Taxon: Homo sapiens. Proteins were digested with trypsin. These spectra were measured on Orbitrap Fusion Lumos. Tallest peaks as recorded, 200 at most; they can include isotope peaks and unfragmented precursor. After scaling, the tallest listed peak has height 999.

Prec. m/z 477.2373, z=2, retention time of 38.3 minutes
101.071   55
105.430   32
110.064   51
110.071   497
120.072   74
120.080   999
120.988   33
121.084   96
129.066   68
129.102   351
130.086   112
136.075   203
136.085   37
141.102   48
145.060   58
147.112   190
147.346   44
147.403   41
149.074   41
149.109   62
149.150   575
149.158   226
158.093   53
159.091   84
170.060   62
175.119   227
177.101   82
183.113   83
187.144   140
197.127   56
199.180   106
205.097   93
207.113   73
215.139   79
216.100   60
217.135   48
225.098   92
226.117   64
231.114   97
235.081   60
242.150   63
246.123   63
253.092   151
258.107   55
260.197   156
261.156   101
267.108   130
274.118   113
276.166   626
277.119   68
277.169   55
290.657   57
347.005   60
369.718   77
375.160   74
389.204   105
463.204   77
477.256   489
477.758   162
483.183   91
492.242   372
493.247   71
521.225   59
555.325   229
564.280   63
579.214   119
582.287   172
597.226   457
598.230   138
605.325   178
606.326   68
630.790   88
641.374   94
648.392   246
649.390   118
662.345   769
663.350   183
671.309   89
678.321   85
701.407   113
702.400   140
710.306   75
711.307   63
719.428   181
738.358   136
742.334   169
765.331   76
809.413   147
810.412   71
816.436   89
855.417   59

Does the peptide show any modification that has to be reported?
No, none to report.

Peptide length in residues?
9 residues.

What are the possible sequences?
GSFGLTDTR (almost certain)

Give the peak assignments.
120.080 [imm F], 121.084 [imm F+i], 145.060 [b_2], 158.093 [y_1-NH3], 175.119 [y_1], 274.118 [b_3-H2O], 276.166 [y_2], 277.169 [y_2+i], 492.242 [y_4], 493.247 [y_4+i], 605.325 [y_5], 606.326 [y_5+i], 662.345 [y_6], 663.350 [y_6+i], 809.413 [y_7], 810.412 [y_7+i]